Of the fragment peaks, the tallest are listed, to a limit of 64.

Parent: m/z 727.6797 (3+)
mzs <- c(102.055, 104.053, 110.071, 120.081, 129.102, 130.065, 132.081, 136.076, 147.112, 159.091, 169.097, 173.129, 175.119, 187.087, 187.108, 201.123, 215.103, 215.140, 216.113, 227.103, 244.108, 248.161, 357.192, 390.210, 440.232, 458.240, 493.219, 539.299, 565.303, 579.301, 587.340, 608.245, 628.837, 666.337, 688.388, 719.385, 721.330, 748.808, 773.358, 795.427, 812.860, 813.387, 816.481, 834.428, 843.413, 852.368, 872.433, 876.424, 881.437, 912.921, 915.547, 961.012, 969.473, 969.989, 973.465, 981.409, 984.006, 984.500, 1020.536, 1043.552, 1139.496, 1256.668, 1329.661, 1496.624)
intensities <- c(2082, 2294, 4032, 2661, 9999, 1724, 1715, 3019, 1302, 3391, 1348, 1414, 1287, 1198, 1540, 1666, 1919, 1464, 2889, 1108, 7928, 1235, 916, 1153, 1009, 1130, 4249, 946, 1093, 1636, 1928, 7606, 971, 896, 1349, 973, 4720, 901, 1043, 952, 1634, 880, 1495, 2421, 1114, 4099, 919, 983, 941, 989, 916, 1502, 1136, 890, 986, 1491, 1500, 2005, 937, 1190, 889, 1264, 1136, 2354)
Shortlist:
1) GWITVKPEMGTEMLDCGASR: 99%
Mods: none | Chemical formula: C92H149N25O30S3 | Intensity explained: 50% | Backbone bonds with an ion: 13 of 19 | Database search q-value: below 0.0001 | Organism: Akkermansia muciniphila | Measured neutral mass: 2180.017 Da | Order taken from the database: G1-W2, P7-M9, G10-T11, G17-S19
What each peak is:
102.06 Imm-E
104.05 Imm-M
159.09 Imm-W
173.13 int. TV-CO
175.12 y1
201.12 int. TV
215.14 int. IT
216.11 a2
227.10 int. PE
244.11 b2
357.19 b3
390.21 y4
440.23 b4-H2O
458.24 b4
493.22 y5
539.30 b5-H2O
608.25 y6
721.33 y7
748.81 y14++
812.86 y15++
852.37 y8
912.92 y17++
969.47 y18++
981.41 y9
1139.50 y11
1329.66 b12
1496.62 y14

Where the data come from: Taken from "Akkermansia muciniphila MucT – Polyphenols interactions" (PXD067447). Species of origin: Akkermansia muciniphila ATCC BAA-835. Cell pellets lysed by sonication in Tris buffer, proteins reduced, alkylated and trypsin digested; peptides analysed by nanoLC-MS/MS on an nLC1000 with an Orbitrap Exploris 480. Sample details: strain: MucT (ATCC BAA-835); material: cells; medium: basal medium; treatment: vehicle control; time: 21 h. Proteins were digested with trypsin. The instrument in this experiment was Orbitrap Exploris 480; ions were fragmented by HCD.